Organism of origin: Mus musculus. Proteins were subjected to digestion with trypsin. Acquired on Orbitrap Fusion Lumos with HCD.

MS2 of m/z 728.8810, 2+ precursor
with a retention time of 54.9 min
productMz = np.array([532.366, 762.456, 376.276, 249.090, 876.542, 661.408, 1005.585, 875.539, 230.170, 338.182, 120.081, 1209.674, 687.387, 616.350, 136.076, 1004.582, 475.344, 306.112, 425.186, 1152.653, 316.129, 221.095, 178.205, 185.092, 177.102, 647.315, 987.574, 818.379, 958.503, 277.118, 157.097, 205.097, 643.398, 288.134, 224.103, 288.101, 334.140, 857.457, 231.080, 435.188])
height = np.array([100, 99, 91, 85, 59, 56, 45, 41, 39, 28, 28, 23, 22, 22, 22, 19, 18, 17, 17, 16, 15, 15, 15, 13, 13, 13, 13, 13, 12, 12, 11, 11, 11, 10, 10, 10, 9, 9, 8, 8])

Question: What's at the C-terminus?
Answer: K (lysine).

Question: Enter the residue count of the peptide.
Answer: A total of 11 residues.

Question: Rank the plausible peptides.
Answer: M[Oxidation]TGFELTEGVK[TMT6plex], 99%

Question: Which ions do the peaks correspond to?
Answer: {"y1+": 376.28, "y2+": 475.34, "y3+": 532.37, "y4+": 661.41, "y5+": 762.46, "y6+": 875.54, "y7+": 1004.58, "b2+": 249.09, "b3+": 306.11, "y4-H2O+": 643.40, "b2-CH4SO+": 185.09, "b2-H2O+": 231.08, "b3-H2O+": 288.10, "a2+": 221.10, "int GV": 157.10, "int GF-CO": 177.10, "int GF": 205.10, "int FE": 277.12, "int GFE-H2O": 316.13, "int GFE": 334.14, "int TGFE": 435.19, "immonium F": 120.08, "whole tag": 230.17}

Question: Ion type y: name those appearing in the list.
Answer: y1, y2, y3, y4, y5, y6 and y7.

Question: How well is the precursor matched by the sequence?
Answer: Theoretical m/z = 728.8814, thus error = -0.5 ppm.